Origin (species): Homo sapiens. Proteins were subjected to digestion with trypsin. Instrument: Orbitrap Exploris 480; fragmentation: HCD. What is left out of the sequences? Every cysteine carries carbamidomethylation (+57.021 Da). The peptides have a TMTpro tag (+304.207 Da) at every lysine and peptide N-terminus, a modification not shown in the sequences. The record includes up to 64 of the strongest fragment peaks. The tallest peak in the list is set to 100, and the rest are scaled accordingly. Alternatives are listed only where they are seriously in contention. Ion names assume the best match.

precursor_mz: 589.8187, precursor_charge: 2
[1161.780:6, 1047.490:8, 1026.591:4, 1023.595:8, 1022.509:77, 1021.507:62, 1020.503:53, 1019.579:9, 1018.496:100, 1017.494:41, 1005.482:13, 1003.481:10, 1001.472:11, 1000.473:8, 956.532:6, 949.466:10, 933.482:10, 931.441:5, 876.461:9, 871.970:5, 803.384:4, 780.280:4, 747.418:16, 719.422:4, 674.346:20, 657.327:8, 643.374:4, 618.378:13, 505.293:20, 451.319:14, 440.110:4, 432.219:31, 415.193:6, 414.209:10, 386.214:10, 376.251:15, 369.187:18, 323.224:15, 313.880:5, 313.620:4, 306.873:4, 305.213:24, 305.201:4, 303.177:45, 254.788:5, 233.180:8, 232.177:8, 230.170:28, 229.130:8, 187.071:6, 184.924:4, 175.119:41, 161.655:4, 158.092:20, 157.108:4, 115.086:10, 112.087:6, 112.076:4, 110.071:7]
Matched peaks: 175.119: y1 | 303.177: y3 | 432.219: y4 | 674.346: y6 | 803.384: y7 | 376.251: b1 | 505.293: b2 | 618.378: b3 | 747.418: b4 | 876.461: b5 | 933.482: b6 | 157.108: y1-H2O | 158.092: y1-NH3 | 229.130: y2-NH3 | 414.209: y4-H2O | 415.193: y4-NH3 | 719.422: a4 | 112.087: imm R-NH3 | 305.213: whole tag
Sequence: AELQ[+0.9840]EGAR
Chance of being right: 99%
PTMs: deamidation on Q4
Formula: C43[13C]7H84N12[15N]2O18
Calculated mass: 1177.6264 Da
Share of listed intensity explained: 33%
Bonds covered: 7 of 7
Source protein: Apolipoprotein A-I (APOA1, P02647)
Residues: 148-155
Organism: Homo sapiens
Precursor neutral mass: 1177.623 Da